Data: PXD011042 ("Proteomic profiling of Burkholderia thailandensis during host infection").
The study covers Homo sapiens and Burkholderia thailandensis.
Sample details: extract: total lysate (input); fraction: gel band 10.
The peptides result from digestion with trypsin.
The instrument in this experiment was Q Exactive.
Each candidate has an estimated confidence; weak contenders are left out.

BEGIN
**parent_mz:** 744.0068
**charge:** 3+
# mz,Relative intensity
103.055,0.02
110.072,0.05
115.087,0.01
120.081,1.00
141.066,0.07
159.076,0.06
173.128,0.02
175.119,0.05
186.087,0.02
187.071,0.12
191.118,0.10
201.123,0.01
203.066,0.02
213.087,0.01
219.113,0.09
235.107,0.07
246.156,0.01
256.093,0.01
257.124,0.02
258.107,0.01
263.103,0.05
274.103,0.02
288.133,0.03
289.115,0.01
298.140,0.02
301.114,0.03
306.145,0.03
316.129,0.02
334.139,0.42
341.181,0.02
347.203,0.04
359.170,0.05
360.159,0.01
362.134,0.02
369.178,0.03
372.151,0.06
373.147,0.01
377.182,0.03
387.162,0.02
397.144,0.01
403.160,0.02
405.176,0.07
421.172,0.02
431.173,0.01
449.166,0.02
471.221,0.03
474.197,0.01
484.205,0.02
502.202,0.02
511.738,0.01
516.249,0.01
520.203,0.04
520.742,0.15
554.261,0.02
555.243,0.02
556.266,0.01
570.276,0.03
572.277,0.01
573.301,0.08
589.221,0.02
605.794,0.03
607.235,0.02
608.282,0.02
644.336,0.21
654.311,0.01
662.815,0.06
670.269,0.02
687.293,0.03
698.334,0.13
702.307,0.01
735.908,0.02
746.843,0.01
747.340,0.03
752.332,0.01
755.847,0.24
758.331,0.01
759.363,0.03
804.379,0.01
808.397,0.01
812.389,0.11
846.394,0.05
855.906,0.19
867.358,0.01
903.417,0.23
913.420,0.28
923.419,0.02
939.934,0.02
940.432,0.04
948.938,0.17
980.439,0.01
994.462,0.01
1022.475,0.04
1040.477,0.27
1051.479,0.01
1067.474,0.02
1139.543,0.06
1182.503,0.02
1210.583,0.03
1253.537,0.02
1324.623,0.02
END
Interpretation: ADFADSIDANAVHGSDAPETAR
Conf.: very high, 99%
Runners-up: -
Modifications: none | Formula: C92H140N28O37 | Calculated monoisotopic mass: 2228.9934 Da | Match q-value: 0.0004 | Source protein: Nucleoside diphosphate kinase (ndk, Q2SWE7) | Location: 105-126 | Order not fixed by the main ion series: A1-D2, P18-E19
Peak labels: 120.081 [Imm-F], 334.139 [b3], 913.420 [y18++], 1040.477 [y10], 755.847 [y15++], 903.417 [y9], 644.336 [y6], 855.906 [y17++], 948.938 [y19++], 520.742 [y10++], 698.334 [y14++], 187.071 [b2], 812.389 [y16++], 191.118 [internal-FA-CO], 219.113 [internal-FA], 573.301 [y5], 235.107 [internal-DF-CO], 405.176 [b4], 1139.543 [y11], 372.151 [internal-DANA], 159.076 [a2], 662.815 [y13++], 263.103 [internal-DF], 110.072 [Imm-H], 846.394 [y8], 175.119 [y1], 347.203 [y3], 940.432 [y19-NH3++], 520.203 [b5], 1022.475 [y20++], 605.794 [y12++], 377.182 [a4], 1210.583 [y12], 306.145 [a3], 759.363 [y7], 570.276 [y11++], 301.114 [internal-DAN], 747.340 [y15-NH3++], 421.172 [internal-FADS], 274.103 [internal-ADS], 316.129 [b3-H2O], 449.166 [internal-DFAD], 939.934 [y19-H2O++], 607.235 [b6], 298.140 [internal-APE], 257.124 [internal-ANA], 1324.623 [y13], 203.066 [internal-DS], 173.128 [internal-SI-CO], 186.087 [internal-AN], 589.221 [b6-H2O], 387.162 [b4-H2O], 246.156 [y2], 397.144 [internal-HGSD], 256.093 [internal-ADS-H2O], 201.123 [internal-SI], 511.738 [y10-H2O++], 746.843 [y15-H2O++], 702.307 [b7-H2O]